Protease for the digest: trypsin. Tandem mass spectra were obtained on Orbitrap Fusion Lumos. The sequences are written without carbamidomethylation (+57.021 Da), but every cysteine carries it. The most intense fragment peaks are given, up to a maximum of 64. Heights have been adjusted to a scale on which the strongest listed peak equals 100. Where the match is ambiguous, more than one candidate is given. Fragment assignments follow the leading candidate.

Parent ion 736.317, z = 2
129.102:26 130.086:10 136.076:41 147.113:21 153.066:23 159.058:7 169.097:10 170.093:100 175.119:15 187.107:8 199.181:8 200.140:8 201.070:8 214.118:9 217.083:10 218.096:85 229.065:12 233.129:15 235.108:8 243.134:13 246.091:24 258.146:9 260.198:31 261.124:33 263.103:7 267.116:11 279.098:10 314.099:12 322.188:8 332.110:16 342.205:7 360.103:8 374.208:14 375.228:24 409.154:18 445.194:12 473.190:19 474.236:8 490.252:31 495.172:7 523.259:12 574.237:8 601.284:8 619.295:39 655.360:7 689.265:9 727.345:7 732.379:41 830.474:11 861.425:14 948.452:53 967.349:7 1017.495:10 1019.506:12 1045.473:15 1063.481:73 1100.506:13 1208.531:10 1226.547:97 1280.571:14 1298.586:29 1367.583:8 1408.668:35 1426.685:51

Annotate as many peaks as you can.
y1 +K at 147.113, y2 +L at 260.198, y3 +D at 375.228, y4 +D at 490.252, y5 +E at 619.295, y6 +L at 732.379, y7 +E at 861.425, y8 +S at 948.452, y9 +D at 1063.481, y10 +Y at 1226.547, b2 +NM at 246.091, b3 +Y at 409.154, y1-H2O at 129.102, y1-NH3 at 130.086, y5-H2O at 601.284, y9-H2O at 1045.473, y10-H2O at 1208.531, b2-NH3 at 229.065, a2 at 218.096, internal SE at 217.083, internal EL at 243.134, internal YD at 279.098, internal DSE-H2O at 314.099, internal DSE at 332.110, internal EDD at 360.103, internal DSEL at 445.194, internal LEDD at 473.190, internal YDSE at 495.172, imm(Y) at 136.076

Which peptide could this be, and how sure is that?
{"NMYDSELEDDLK": "99%"}

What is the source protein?
Annexin (g.39068, A0A1B6GXD1, Cuerna arida), residues 17 to 28; number of other genes with the same peptide: 3.

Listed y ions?
y1, y2, y3, y4, y5, y6, y7, y8, y9 and y10.